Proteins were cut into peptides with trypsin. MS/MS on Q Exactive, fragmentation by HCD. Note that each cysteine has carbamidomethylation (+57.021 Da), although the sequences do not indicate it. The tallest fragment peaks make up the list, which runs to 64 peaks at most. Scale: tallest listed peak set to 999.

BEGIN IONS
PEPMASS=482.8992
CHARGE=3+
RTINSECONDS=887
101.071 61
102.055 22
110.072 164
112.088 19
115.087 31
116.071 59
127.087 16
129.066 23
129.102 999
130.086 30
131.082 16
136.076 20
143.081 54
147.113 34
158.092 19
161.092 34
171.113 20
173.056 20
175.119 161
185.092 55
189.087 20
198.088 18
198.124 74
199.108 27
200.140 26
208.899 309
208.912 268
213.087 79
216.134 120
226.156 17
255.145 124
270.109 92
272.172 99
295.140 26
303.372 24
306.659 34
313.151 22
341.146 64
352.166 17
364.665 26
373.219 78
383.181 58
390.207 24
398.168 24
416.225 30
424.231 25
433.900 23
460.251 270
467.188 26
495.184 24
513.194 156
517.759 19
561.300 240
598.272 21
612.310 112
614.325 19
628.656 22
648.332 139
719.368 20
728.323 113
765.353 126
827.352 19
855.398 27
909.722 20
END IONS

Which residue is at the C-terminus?
Arginine (R).

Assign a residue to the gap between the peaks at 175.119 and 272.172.
The residue matching the gap of 97.053 is proline (P), residue mass 97.053.

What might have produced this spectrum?
SKPDGAGDASTSTPR
Assignment confidence: 98%

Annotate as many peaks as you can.
- 175.12: y_1 +R
- 272.17: y_2 +P
- 373.22: y_3 +T
- 460.25: y_4 +S
- 561.30: y_5 +T
- 648.33: y_6 +S
- 719.37: y_7 +A
- 216.13: b_2 +SK
- 728.32: b_8
- 364.67: b_8^2
- 158.09: y_1-NH3
- 255.15: y_2-NH3
- 198.12: b_2-H2O
- 199.11: b_2-NH3
- 270.11: int. PDG
- 341.15: int. PDGA
- 398.17: int. PDGAG
- 513.19: int. PDGAGD
- 112.09: Imm-R-NH3

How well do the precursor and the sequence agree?
The calculated value is m/z 482.8988, and the resulting error is +0.8 ppm.

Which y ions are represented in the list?
y1, y2, y3, y4, y5, y6 and y7.